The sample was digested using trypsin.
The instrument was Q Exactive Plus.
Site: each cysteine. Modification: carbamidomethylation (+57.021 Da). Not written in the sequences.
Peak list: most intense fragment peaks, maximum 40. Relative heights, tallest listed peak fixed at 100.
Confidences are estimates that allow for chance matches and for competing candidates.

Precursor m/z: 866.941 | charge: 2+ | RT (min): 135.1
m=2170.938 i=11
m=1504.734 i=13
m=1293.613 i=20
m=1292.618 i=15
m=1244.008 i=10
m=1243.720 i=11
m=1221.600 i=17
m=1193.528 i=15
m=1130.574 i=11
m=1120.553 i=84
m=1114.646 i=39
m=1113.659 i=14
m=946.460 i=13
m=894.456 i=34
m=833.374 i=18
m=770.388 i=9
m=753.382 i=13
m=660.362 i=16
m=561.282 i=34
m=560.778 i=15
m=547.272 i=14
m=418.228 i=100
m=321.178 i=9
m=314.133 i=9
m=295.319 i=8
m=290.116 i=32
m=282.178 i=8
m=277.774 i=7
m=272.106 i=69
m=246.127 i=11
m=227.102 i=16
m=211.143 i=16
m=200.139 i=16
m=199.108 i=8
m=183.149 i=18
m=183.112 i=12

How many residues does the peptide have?
Residue count: 17.

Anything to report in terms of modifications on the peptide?
Modifications to report: none.

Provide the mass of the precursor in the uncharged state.
1731.867 Da = 2 × (m/z − 1.00728).

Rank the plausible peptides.
AAGQLATPESFIEPSSK - 0.99

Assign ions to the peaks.
321.178 → y3
418.228 → y4
547.272 → y5
660.362 → y6
894.456 → y8
1120.553 → y10
560.778 → y10++
1221.600 → y11
1292.618 → y12
314.133 → int(PES)
1293.613 → y12 13C

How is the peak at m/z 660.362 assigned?
Peak at m/z 660.362, assigned y6: the last 6 residues (IEPSSK), charge 1+.

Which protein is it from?
mRNA-decapping enzyme 1A (Dcp1a, Q91YD3), residues 443 to 459.

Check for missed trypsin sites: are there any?
It has none.

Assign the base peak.
The peak at m/z 418.228 is assigned to y4, which represents the last 4 residues (PSSK), charge 1+.